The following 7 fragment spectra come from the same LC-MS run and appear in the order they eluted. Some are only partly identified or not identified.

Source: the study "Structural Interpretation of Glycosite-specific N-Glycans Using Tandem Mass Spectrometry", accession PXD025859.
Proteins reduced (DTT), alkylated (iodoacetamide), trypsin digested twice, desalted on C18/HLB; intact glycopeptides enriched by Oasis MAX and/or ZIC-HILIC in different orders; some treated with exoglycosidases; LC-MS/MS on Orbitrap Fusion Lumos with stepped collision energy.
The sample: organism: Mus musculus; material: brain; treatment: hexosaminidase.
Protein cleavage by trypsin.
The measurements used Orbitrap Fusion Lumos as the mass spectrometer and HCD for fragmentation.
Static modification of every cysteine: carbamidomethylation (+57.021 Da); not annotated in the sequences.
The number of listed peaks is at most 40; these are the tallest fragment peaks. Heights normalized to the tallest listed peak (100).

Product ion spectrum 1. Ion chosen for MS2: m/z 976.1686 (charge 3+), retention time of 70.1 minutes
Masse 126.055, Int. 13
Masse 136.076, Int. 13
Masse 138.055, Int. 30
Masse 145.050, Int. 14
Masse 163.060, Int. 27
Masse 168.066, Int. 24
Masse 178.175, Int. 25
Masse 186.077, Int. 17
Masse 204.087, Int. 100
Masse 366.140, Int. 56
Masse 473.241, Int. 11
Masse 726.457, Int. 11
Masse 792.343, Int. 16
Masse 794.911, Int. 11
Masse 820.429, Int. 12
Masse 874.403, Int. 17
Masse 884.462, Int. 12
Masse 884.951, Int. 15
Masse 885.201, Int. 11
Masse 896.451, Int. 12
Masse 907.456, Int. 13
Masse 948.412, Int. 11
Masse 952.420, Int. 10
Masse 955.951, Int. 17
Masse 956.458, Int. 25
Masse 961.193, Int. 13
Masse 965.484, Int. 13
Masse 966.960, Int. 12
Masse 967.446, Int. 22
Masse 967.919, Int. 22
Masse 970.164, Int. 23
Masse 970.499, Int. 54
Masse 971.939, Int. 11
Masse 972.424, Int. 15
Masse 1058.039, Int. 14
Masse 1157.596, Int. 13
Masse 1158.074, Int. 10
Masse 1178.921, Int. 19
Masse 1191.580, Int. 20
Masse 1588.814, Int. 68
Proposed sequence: FQVTHTVALGTIGESNYHFGVTYVGTK (0.60)
Matched peaks:
Masse 126.055, Int. 13 unassigned
Masse 136.076, Int. 13 immonium Y
Masse 138.055, Int. 30 unassigned
Masse 145.050, Int. 14 unassigned
Masse 163.060, Int. 27 unassigned
Masse 168.066, Int. 24 unassigned
Masse 178.175, Int. 25 unassigned
Masse 186.077, Int. 17 unassigned
Masse 204.087, Int. 100 unassigned
Masse 366.140, Int. 56 unassigned
Masse 473.241, Int. 11 unassigned
Masse 726.457, Int. 11 unassigned
Masse 792.343, Int. 16 unassigned
Masse 794.911, Int. 11 unassigned
Masse 820.429, Int. 12 unassigned
Masse 874.403, Int. 17 unassigned
Masse 884.462, Int. 12 b8+
Masse 884.951, Int. 15 unassigned
Masse 885.201, Int. 11 unassigned
Masse 896.451, Int. 12 unassigned
Masse 907.456, Int. 13 unassigned
Masse 948.412, Int. 11 unassigned
Masse 952.420, Int. 10 unassigned
Masse 955.951, Int. 17 unassigned
Masse 956.458, Int. 25 y18-H2O++
Masse 961.193, Int. 13 unassigned
Masse 965.484, Int. 13 y18++
Masse 966.960, Int. 12 unassigned
Masse 967.446, Int. 22 unassigned
Masse 967.919, Int. 22 unassigned
Masse 970.164, Int. 23 prec-H2O+++
Masse 970.499, Int. 54 prec-NH3+++
Masse 971.939, Int. 11 unassigned
Masse 972.424, Int. 15 unassigned
Masse 1058.039, Int. 14 unassigned
Masse 1157.596, Int. 13 y22++
Masse 1158.074, Int. 10 unassigned
Masse 1178.921, Int. 19 unassigned
Masse 1191.580, Int. 20 unassigned
Masse 1588.814, Int. 68 unassigned

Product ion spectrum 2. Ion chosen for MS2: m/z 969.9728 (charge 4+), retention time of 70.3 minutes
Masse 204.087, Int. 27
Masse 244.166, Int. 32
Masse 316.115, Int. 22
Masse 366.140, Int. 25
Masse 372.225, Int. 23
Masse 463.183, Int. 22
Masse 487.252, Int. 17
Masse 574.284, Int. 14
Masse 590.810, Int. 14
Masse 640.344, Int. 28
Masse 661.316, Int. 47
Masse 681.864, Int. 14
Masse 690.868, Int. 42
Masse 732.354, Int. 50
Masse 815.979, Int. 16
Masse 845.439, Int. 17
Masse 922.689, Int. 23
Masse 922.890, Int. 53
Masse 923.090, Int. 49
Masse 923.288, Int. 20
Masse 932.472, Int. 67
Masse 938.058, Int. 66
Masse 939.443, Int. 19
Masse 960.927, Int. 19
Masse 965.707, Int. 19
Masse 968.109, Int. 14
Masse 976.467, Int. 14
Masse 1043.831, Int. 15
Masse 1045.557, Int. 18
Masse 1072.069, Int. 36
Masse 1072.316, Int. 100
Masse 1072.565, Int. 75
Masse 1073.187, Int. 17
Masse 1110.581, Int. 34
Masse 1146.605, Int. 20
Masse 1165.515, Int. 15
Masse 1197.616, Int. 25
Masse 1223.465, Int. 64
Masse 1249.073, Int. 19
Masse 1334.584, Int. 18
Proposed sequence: YIASSHHLSALVTPAGMSYECQAQQTISLASSDPQK (0.90)
Matched peaks:
Masse 204.087, Int. 27 unassigned
Masse 244.166, Int. 32 unassigned
Masse 316.115, Int. 22 unassigned
Masse 366.140, Int. 25 unassigned
Masse 372.225, Int. 23 y3+
Masse 463.183, Int. 22 unassigned
Masse 487.252, Int. 17 y4+
Masse 574.284, Int. 14 y5+
Masse 590.810, Int. 14 b11++
Masse 640.344, Int. 28 b12++
Masse 661.316, Int. 47 y6+
Masse 681.864, Int. 14 b13-H2O++
Masse 690.868, Int. 42 b13++
Masse 732.354, Int. 50 y7+
Masse 815.979, Int. 16 unassigned
Masse 845.439, Int. 17 y8+
Masse 922.689, Int. 23 unassigned
Masse 922.890, Int. 53 unassigned
Masse 923.090, Int. 49 unassigned
Masse 923.288, Int. 20 unassigned
Masse 932.472, Int. 67 y9+
Masse 938.058, Int. 66 unassigned
Masse 939.443, Int. 19 unassigned
Masse 960.927, Int. 19 unassigned
Masse 965.707, Int. 19 prec-NH3++++
Masse 968.109, Int. 14 unassigned
Masse 976.467, Int. 14 unassigned
Masse 1043.831, Int. 15 unassigned
Masse 1045.557, Int. 18 y10+
Masse 1072.069, Int. 36 unassigned
Masse 1072.316, Int. 100 unassigned
Masse 1072.565, Int. 75 unassigned
Masse 1073.187, Int. 17 unassigned
Masse 1110.581, Int. 34 unassigned
Masse 1146.605, Int. 20 y11+
Masse 1165.515, Int. 15 unassigned
Masse 1197.616, Int. 25 unassigned
Masse 1223.465, Int. 64 unassigned
Masse 1249.073, Int. 19 y23++
Masse 1334.584, Int. 18 unassigned

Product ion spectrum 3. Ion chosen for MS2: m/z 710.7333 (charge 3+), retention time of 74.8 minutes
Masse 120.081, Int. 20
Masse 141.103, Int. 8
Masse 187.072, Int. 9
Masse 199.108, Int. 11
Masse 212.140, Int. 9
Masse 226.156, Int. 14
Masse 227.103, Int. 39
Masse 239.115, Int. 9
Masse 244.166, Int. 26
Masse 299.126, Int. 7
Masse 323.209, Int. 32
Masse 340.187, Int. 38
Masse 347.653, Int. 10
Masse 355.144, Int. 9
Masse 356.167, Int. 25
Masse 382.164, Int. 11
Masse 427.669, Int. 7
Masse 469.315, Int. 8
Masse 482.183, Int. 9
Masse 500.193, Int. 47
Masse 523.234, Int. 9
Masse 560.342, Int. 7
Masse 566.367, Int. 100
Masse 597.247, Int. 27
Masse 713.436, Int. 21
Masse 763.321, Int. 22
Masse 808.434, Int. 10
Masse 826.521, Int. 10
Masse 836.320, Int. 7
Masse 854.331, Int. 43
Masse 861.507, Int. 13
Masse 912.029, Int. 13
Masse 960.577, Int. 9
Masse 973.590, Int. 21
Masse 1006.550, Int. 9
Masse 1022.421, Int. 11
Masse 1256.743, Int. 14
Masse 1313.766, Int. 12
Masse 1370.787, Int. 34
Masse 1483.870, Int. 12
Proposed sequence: SGTVTVAQQAQVVTTVVGGVTK (0.60)
Matched peaks:
Masse 120.081, Int. 20 unassigned
Masse 141.103, Int. 8 unassigned
Masse 187.072, Int. 9 unassigned
Masse 199.108, Int. 11 unassigned
Masse 212.140, Int. 9 unassigned
Masse 226.156, Int. 14 unassigned
Masse 227.103, Int. 39 unassigned
Masse 239.115, Int. 9 unassigned
Masse 244.166, Int. 26 unassigned
Masse 299.126, Int. 7 unassigned
Masse 323.209, Int. 32 unassigned
Masse 340.187, Int. 38 unassigned
Masse 347.653, Int. 10 unassigned
Masse 355.144, Int. 9 unassigned
Masse 356.167, Int. 25 unassigned
Masse 382.164, Int. 11 unassigned
Masse 427.669, Int. 7 unassigned
Masse 469.315, Int. 8 unassigned
Masse 482.183, Int. 9 unassigned
Masse 500.193, Int. 47 unassigned
Masse 523.234, Int. 9 unassigned
Masse 560.342, Int. 7 y6+
Masse 566.367, Int. 100 unassigned
Masse 597.247, Int. 27 unassigned
Masse 713.436, Int. 21 unassigned
Masse 763.321, Int. 22 unassigned
Masse 808.434, Int. 10 unassigned
Masse 826.521, Int. 10 unassigned
Masse 836.320, Int. 7 unassigned
Masse 854.331, Int. 43 unassigned
Masse 861.507, Int. 13 y9+
Masse 912.029, Int. 13 unassigned
Masse 960.577, Int. 9 y10+
Masse 973.590, Int. 21 unassigned
Masse 1006.550, Int. 9 unassigned
Masse 1022.421, Int. 11 unassigned
Masse 1256.743, Int. 14 unassigned
Masse 1313.766, Int. 12 unassigned
Masse 1370.787, Int. 34 unassigned
Masse 1483.870, Int. 12 unassigned

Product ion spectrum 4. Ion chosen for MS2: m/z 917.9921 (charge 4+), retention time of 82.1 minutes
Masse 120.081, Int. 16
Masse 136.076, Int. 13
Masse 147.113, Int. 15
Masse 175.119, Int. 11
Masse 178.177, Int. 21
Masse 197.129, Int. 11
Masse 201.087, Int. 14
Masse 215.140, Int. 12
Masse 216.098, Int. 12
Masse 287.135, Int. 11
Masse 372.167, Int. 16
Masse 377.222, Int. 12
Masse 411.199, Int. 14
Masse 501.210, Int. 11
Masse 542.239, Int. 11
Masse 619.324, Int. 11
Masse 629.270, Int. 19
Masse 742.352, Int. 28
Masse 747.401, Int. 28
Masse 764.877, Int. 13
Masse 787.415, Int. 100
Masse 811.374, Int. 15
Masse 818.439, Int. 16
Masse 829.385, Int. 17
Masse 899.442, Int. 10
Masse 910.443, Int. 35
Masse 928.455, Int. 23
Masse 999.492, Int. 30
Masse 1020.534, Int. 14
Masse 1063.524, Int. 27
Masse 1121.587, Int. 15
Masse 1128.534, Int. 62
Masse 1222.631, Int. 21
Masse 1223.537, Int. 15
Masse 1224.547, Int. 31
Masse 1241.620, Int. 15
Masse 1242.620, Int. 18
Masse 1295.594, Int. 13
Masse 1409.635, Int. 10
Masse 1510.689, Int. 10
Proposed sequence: DSAPTAVTIPVAPTVVNAAAPSTTTLTTTTAGTVSEVR (0.60)
Matched peaks:
Masse 120.081, Int. 16 unassigned
Masse 136.076, Int. 13 unassigned
Masse 147.113, Int. 15 unassigned
Masse 175.119, Int. 11 y1+
Masse 178.177, Int. 21 unassigned
Masse 197.129, Int. 11 unassigned
Masse 201.087, Int. 14 unassigned
Masse 215.140, Int. 12 unassigned
Masse 216.098, Int. 12 unassigned
Masse 287.135, Int. 11 unassigned
Masse 372.167, Int. 16 unassigned
Masse 377.222, Int. 12 unassigned
Masse 411.199, Int. 14 unassigned
Masse 501.210, Int. 11 unassigned
Masse 542.239, Int. 11 unassigned
Masse 619.324, Int. 11 unassigned
Masse 629.270, Int. 19 unassigned
Masse 742.352, Int. 28 unassigned
Masse 747.401, Int. 28 y7+
Masse 764.877, Int. 13 unassigned
Masse 787.415, Int. 100 unassigned
Masse 811.374, Int. 15 unassigned
Masse 818.439, Int. 16 y8+
Masse 829.385, Int. 17 unassigned
Masse 899.442, Int. 10 unassigned
Masse 910.443, Int. 35 unassigned
Masse 928.455, Int. 23 unassigned
Masse 999.492, Int. 30 unassigned
Masse 1020.534, Int. 14 y10+
Masse 1063.524, Int. 27 unassigned
Masse 1121.587, Int. 15 y11+
Masse 1128.534, Int. 62 unassigned
Masse 1222.631, Int. 21 y12+
Masse 1223.537, Int. 15 unassigned
Masse 1224.547, Int. 31 unassigned
Masse 1241.620, Int. 15 unassigned
Masse 1242.620, Int. 18 unassigned
Masse 1295.594, Int. 13 unassigned
Masse 1409.635, Int. 10 unassigned
Masse 1510.689, Int. 10 unassigned
Probably mixed in: AYHEQLSVAEITNACFEPANQMVK (3+), giving y1+ 147.113, b3+ 372.167, y3+ 377.222, b4+ 501.210, y5+ 619.324, b5+ 629.270, b6+ 742.352, y7+ 787.415, b7+ 829.385, b8+ 928.455, b9+ 999.492, y9+ 1063.524, b10+ 1128.534, b11+ 1241.620

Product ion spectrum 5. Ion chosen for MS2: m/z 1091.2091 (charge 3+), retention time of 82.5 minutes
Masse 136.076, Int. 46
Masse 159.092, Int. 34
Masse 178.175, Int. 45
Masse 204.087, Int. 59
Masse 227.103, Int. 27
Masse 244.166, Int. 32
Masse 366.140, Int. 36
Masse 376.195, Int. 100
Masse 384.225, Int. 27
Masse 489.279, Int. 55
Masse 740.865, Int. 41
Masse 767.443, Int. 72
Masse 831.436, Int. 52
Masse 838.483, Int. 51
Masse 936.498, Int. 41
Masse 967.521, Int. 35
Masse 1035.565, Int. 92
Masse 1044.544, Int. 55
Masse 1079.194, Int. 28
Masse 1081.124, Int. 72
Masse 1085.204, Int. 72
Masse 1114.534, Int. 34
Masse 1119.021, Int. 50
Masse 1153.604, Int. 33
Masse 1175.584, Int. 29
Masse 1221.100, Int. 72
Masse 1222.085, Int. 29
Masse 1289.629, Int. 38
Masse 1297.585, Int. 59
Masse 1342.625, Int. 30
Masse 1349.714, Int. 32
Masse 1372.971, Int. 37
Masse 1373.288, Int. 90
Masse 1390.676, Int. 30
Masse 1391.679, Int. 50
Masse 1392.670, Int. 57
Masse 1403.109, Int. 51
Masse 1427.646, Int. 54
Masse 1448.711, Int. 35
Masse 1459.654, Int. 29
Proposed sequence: LNDHFPLVVWQTGSGTQTNMNVNEVISNR isolated at M+1 (0.90)
Matched peaks:
Masse 136.076, Int. 46 unassigned
Masse 159.092, Int. 34 immonium W
Masse 178.175, Int. 45 unassigned
Masse 204.087, Int. 59 unassigned
Masse 227.103, Int. 27 unassigned
Masse 244.166, Int. 32 unassigned
Masse 366.140, Int. 36 unassigned
Masse 376.195, Int. 100 y3+
Masse 384.225, Int. 27 unassigned
Masse 489.279, Int. 55 y4+
Masse 740.865, Int. 41 unassigned
Masse 767.443, Int. 72 unassigned
Masse 831.436, Int. 52 y7+
Masse 838.483, Int. 51 unassigned
Masse 936.498, Int. 41 b8+
Masse 967.521, Int. 35 unassigned
Masse 1035.565, Int. 92 b9+
Masse 1044.544, Int. 55 y9+
Masse 1079.194, Int. 28 unassigned
Masse 1081.124, Int. 72 unassigned
Masse 1085.204, Int. 72 prec-NH3+++
Masse 1114.534, Int. 34 unassigned
Masse 1119.021, Int. 50 unassigned
Masse 1153.604, Int. 33 unassigned
Masse 1175.584, Int. 29 y10+
Masse 1221.100, Int. 72 unassigned
Masse 1222.085, Int. 29 unassigned
Masse 1289.629, Int. 38 y11+
Masse 1297.585, Int. 59 unassigned
Masse 1342.625, Int. 30 unassigned
Masse 1349.714, Int. 32 b11+
Masse 1372.971, Int. 37 unassigned
Masse 1373.288, Int. 90 unassigned
Masse 1390.676, Int. 30 y12+
Masse 1391.679, Int. 50 b25++
Masse 1392.670, Int. 57 unassigned
Masse 1403.109, Int. 51 unassigned
Masse 1427.646, Int. 54 unassigned
Masse 1448.711, Int. 35 unassigned
Masse 1459.654, Int. 29 unassigned

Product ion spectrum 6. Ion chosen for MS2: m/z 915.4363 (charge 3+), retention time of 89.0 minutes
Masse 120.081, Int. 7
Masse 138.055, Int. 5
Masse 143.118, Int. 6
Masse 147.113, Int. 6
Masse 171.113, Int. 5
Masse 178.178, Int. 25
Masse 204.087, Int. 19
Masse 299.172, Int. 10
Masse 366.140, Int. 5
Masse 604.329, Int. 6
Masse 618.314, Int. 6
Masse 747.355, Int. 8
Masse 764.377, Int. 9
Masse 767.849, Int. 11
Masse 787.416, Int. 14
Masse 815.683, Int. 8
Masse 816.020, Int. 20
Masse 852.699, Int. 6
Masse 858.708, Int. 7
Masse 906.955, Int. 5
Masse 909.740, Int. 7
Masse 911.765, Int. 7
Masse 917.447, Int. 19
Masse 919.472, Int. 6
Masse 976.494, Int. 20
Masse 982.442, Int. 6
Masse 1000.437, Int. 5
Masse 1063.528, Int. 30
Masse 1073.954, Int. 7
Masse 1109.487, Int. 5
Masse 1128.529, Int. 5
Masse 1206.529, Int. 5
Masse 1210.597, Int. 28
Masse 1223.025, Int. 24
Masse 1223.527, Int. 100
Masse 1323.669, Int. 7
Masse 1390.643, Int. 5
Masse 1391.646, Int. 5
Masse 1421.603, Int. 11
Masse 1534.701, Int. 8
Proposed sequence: LEDFLEDSQESQIFSGSDISQLEK (0.90)
Matched peaks:
Masse 120.081, Int. 7 immonium F
Masse 138.055, Int. 5 unassigned
Masse 143.118, Int. 6 unassigned
Masse 147.113, Int. 6 y1+
Masse 171.113, Int. 5 unassigned
Masse 178.178, Int. 25 unassigned
Masse 204.087, Int. 19 unassigned
Masse 299.172, Int. 10 unassigned
Masse 366.140, Int. 5 unassigned
Masse 604.329, Int. 6 y5+
Masse 618.314, Int. 6 b5+
Masse 747.355, Int. 8 b6+
Masse 764.377, Int. 9 unassigned
Masse 767.849, Int. 11 unassigned
Masse 787.416, Int. 14 unassigned
Masse 815.683, Int. 8 unassigned
Masse 816.020, Int. 20 unassigned
Masse 852.699, Int. 6 unassigned
Masse 858.708, Int. 7 unassigned
Masse 906.955, Int. 5 unassigned
Masse 909.740, Int. 7 unassigned
Masse 911.765, Int. 7 unassigned
Masse 917.447, Int. 19 unassigned
Masse 919.472, Int. 6 y8+
Masse 976.494, Int. 20 y9+
Masse 982.442, Int. 6 unassigned
Masse 1000.437, Int. 5 unassigned
Masse 1063.528, Int. 30 y10+
Masse 1073.954, Int. 7 unassigned
Masse 1109.487, Int. 5 unassigned
Masse 1128.529, Int. 5 unassigned
Masse 1206.529, Int. 5 b10+
Masse 1210.597, Int. 28 y11+
Masse 1223.025, Int. 24 unassigned
Masse 1223.527, Int. 100 unassigned
Masse 1323.669, Int. 7 y12+
Masse 1390.643, Int. 5 unassigned
Masse 1391.646, Int. 5 unassigned
Masse 1421.603, Int. 11 b12+
Masse 1534.701, Int. 8 b13+

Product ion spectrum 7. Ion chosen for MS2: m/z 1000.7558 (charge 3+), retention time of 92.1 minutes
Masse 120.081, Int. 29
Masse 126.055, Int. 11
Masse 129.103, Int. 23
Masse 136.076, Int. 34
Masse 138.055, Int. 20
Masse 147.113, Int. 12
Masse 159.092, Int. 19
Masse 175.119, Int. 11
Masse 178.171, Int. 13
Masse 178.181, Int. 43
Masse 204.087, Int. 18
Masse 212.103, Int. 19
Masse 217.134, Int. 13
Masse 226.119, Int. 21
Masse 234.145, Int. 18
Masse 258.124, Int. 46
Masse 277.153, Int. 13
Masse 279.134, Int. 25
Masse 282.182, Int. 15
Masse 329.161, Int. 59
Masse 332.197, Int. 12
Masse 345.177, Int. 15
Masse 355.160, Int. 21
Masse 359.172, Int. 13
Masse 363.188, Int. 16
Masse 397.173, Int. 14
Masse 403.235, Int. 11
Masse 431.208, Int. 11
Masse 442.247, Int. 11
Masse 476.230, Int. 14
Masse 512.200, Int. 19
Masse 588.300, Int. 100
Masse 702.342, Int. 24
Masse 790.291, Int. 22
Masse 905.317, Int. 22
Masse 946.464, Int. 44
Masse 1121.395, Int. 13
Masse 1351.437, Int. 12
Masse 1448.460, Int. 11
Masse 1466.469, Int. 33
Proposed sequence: AWALFPPSDDYDDTDDDDPFNPQESK (0.90)
Matched peaks:
Masse 120.081, Int. 29 immonium F
Masse 126.055, Int. 11 unassigned
Masse 129.103, Int. 23 y1-H2O+
Masse 136.076, Int. 34 immonium Y
Masse 138.055, Int. 20 unassigned
Masse 147.113, Int. 12 y1+
Masse 159.092, Int. 19 immonium W
Masse 175.119, Int. 11 unassigned
Masse 178.171, Int. 13 unassigned
Masse 178.181, Int. 43 unassigned
Masse 204.087, Int. 18 unassigned
Masse 212.103, Int. 19 NP internal
Masse 217.134, Int. 13 unassigned
Masse 226.119, Int. 21 PQ internal
Masse 234.145, Int. 18 y2+
Masse 258.124, Int. 46 b2+
Masse 277.153, Int. 13 unassigned
Masse 279.134, Int. 25 unassigned
Masse 282.182, Int. 15 unassigned
Masse 329.161, Int. 59 b3+
Masse 332.197, Int. 12 ALF internal
Masse 345.177, Int. 15 y3-H2O+
Masse 355.160, Int. 21 PQE internal
Masse 359.172, Int. 13 PFN internal
Masse 363.188, Int. 16 y3+
Masse 397.173, Int. 14 PPSD internal
Masse 403.235, Int. 11 unassigned
Masse 431.208, Int. 11 unassigned
Masse 442.247, Int. 11 b4+
Masse 476.230, Int. 14 unassigned
Masse 512.200, Int. 19 PPSDD internal
Masse 588.300, Int. 100 y5+
Masse 702.342, Int. 24 y6+
Masse 790.291, Int. 22 unassigned
Masse 905.317, Int. 22 unassigned
Masse 946.464, Int. 44 y8+
Masse 1121.395, Int. 13 unassigned
Masse 1351.437, Int. 12 unassigned
Masse 1448.460, Int. 11 unassigned
Masse 1466.469, Int. 33 unassigned